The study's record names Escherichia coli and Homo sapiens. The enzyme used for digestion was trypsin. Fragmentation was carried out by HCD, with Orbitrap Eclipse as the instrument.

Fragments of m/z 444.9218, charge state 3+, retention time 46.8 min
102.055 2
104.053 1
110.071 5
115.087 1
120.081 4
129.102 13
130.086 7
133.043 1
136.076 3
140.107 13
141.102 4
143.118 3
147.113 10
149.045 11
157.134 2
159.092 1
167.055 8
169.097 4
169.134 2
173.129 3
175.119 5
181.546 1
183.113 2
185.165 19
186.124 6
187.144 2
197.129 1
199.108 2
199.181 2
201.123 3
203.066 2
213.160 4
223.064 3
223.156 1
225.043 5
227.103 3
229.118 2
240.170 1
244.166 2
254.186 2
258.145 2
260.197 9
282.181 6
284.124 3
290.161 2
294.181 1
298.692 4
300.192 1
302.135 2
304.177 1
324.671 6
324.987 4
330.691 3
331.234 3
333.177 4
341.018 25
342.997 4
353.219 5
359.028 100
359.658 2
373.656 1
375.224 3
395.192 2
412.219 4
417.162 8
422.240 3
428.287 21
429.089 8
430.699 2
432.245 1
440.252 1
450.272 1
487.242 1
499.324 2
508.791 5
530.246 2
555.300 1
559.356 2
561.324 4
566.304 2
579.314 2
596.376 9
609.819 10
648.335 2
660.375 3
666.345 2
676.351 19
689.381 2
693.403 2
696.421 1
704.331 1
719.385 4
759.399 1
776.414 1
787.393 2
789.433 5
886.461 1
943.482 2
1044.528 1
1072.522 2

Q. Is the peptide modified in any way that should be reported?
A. Yes, namely propionylation on K5 and propionylation on K11.

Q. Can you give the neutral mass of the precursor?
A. The m/z less the proton mass (1.00728), all multiplied by 3, is 1331.744 Da.

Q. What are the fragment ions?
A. y1 +K (147.11); y2 +K[Propionyl] (331.23); y3 +P (428.29); y4 +A (499.32); y5 +P (596.38); y5++ (298.69); b2 +PE (227.10); b4 +PA (395.19); b5 +K[Propionyl] (579.31); b5++ (290.16); b6 +S (666.35); y1-H2O (129.10); y1-NH3 (130.09); b6-H2O (648.34); b6-H2O++ (324.67); a2 (199.11); E immonium (102.06)

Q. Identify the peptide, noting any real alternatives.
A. PEPAK[Propionyl]SAPAPK[Propionyl]K
How sure: 90%

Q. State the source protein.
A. Histone H2B type 1-J (H2BC11, P06899, Homo sapiens), residues 2 to 13; it is shared, with other genes numbering 4.

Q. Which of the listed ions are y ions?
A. y1, y2, y3, y4 and y5.

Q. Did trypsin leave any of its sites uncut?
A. No missed cleavages.